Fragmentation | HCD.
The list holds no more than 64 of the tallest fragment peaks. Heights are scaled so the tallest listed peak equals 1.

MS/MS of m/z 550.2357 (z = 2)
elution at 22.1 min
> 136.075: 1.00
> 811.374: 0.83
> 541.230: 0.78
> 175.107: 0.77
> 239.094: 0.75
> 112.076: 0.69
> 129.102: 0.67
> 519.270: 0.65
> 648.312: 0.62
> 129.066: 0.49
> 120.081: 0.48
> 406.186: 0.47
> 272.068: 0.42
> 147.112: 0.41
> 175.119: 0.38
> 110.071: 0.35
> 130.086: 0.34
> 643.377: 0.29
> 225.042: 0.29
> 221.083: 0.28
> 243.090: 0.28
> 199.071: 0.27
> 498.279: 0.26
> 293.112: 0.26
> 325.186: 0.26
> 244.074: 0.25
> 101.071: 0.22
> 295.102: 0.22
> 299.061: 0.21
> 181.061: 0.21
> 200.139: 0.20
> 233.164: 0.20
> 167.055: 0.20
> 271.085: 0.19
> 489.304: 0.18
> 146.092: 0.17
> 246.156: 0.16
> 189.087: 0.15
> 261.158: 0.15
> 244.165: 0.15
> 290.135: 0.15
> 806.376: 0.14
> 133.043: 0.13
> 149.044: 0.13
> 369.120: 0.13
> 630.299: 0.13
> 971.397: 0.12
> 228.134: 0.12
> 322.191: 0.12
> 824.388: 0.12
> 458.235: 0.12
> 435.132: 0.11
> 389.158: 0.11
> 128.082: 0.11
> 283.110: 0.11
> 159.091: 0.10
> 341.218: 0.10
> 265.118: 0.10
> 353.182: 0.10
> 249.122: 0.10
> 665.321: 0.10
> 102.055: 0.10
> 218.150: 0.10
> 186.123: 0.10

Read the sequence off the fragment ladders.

The neutral mass of the precursor (m/z 550.2357, 2+) is 1098.457 Da.

Start at 19.018 (water plus a proton) and follow the y series from the C-terminus:
y1 175.119: +156.101 = R
y2 246.156: +71.037 = A
y3 406.186: +160.030 = C(+57.02)
y4 519.270: +113.084 = L/I
y5 648.312: +129.042 = E
y6 811.374: +163.062 = Y
y7 971.397: +160.023 = C(+57.02)
Step from the final y ion to the whole peptide (MH+): 128.07 = Q

For the matched peptide, QC[+57.0215]YELC[+57.0215]AR, the calculated mass is 1098.459 Da. These steps cannot tell L from I.

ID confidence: near certain
Fragment annotation: 101.071: a1, 102.055: imm E, 133.043: imm C(cam), 136.075: imm Y, 175.119: y1, 246.156: y2, 271.085: b2-H2O, 272.068: b2-NH3, 389.158: y3-NH3, 406.186: y3, 435.132: b3-NH3, 519.270: y4, 541.230: precursor-H2O(2+), 630.299: y5-H2O, 648.312: y5, 811.374: y6, 971.397: y7